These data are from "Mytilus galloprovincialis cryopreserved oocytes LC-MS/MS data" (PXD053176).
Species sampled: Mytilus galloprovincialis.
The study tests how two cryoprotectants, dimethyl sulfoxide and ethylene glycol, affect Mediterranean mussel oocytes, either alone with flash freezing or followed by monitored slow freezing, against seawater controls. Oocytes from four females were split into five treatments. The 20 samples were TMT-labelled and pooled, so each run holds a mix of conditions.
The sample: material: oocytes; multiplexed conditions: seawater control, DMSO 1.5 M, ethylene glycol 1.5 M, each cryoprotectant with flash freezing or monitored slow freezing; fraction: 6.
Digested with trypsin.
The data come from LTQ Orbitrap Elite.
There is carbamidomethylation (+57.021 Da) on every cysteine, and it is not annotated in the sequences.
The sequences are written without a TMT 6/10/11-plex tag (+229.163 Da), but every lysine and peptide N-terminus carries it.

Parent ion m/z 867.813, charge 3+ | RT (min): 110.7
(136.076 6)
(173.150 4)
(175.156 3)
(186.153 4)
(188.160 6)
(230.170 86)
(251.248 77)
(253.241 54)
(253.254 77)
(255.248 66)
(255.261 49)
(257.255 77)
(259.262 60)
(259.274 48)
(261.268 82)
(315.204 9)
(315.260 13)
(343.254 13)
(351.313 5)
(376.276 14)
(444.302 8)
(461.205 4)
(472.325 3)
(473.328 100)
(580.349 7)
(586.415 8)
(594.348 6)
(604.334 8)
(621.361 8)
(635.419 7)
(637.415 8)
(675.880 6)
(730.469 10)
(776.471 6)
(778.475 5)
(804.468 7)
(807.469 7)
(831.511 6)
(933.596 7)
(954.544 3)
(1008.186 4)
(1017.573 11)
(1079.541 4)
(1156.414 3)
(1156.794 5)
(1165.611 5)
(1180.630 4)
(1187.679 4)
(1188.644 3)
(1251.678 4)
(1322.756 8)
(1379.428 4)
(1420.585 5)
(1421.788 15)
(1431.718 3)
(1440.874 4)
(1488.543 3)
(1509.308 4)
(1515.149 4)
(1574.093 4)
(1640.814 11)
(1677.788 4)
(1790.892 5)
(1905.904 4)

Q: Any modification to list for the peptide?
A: Nope.

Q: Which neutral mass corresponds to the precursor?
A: Applying (m/z − 1.00728) × 3 yields 2600.417 Da.

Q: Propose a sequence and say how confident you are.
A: LTCKPEYAYGETGSLPK
Assignment confidence: 99%

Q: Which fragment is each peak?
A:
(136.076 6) imm. Y
(173.150 4) ?
(175.156 3) ?
(186.153 4) ?
(188.160 6) ?
(230.170 86) whole tag
(251.248 77) ?
(253.241 54) ?
(253.254 77) ?
(255.248 66) ?
(255.261 49) ?
(257.255 77) ?
(259.262 60) ?
(259.274 48) ?
(261.268 82) ?
(315.204 9) ?
(315.260 13) a1
(343.254 13) b1
(351.313 5) ?
(376.276 14) y1
(444.302 8) b2
(461.205 4) int(PEYA)
(472.325 3) ?
(473.328 100) y2
(580.349 7) ?
(586.415 8) y3
(594.348 6) b6^2+
(604.334 8) b3
(621.361 8) ?
(635.419 7) ?
(637.415 8) ?
(675.880 6) b7^2+
(730.469 10) y5
(776.471 6) ?
(778.475 5) ?
(804.468 7) ?
(807.469 7) ?
(831.511 6) y6
(933.596 7) ?
(954.544 3) ?
(1008.186 4) ?
(1017.573 11) y8
(1079.541 4) ?
(1156.414 3) ?
(1156.794 5) ?
(1165.611 5) ?
(1180.630 4) y9
(1187.679 4) b6
(1188.644 3) ?
(1251.678 4) y10
(1322.756 8) ?
(1379.428 4) ?
(1420.585 5) ?
(1421.788 15) b8
(1431.718 3) ?
(1440.874 4) ?
(1488.543 3) ?
(1509.308 4) ?
(1515.149 4) ?
(1574.093 4) ?
(1640.814 11) y13
(1677.788 4) ?
(1790.892 5) ?
(1905.904 4) ?

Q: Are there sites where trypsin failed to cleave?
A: No site was missed.

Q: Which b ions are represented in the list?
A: b1, b2, b3, b6, b7 and b8.

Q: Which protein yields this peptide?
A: peptidylprolyl isomerase (MGAL_10B081789, A0A8B6G566), residues 95 to 111.

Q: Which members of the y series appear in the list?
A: y1, y2, y3, y5, y6, y8, y9, y10 and y13.